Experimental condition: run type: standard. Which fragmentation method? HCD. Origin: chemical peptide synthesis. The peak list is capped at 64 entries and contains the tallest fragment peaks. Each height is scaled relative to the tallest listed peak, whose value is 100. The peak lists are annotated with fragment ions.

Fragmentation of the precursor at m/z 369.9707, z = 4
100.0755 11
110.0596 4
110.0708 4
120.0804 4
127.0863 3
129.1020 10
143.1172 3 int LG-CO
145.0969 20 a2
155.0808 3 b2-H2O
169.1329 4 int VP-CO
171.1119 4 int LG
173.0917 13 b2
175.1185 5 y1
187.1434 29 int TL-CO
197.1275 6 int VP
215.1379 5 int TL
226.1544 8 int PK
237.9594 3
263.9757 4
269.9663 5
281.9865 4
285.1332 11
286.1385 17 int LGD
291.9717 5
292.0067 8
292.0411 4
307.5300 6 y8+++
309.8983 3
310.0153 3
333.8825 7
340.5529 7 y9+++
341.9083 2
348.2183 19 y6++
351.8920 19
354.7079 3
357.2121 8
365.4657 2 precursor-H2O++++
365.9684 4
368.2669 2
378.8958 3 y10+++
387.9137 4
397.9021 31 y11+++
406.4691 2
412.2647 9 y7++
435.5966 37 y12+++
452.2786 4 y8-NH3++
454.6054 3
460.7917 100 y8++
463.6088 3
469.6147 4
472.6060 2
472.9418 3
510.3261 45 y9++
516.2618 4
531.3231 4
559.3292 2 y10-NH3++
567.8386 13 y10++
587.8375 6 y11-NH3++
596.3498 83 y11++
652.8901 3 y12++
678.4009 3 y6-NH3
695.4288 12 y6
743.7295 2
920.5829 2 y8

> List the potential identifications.
ATLGDVPKPGLRPR
Confidence in the match: near certain, 99%
Other candidates: none in contention

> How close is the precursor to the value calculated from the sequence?
The computed m/z is 369.9716; the error is therefore -2.4 ppm.

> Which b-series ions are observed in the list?
b2.